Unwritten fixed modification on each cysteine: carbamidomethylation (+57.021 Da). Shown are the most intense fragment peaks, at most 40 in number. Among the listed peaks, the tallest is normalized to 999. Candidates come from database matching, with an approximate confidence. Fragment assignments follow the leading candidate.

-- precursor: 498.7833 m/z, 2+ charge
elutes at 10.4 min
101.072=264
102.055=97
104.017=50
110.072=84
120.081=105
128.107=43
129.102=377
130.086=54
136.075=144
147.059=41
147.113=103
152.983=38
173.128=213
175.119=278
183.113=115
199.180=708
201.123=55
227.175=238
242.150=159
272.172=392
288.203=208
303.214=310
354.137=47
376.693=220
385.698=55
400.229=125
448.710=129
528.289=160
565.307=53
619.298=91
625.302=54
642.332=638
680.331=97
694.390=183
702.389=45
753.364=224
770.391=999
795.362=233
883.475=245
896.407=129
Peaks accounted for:
- y6, 770.39
- a2, 199.18
- y5, 642.33
- y2, 272.17
- y1, 175.12
- imm. Q, 101.07
- y7, 883.48
- b2, 227.18
- y6-NH3, 753.36
- y4, 528.29
- int. LQ, 242.15
- y3, 400.23
- y6^2+, 385.70
- y5-NH3, 625.30
Plausible peptides:
- ILQNQQPR [0.99]
Modified residues: none | Formula: C42H73N15O13 | Theoretical neutral mass: 995.5512 Da | Source protein: Regulator of G-protein signaling 22 (RGS22, Q8NE09) | Protein's organism: Homo sapiens

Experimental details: The origin of the sample is Homo sapiens. Experimental condition: material: ejaculated spermatozoa. Cleaved with trypsin. Frag. method: HCD.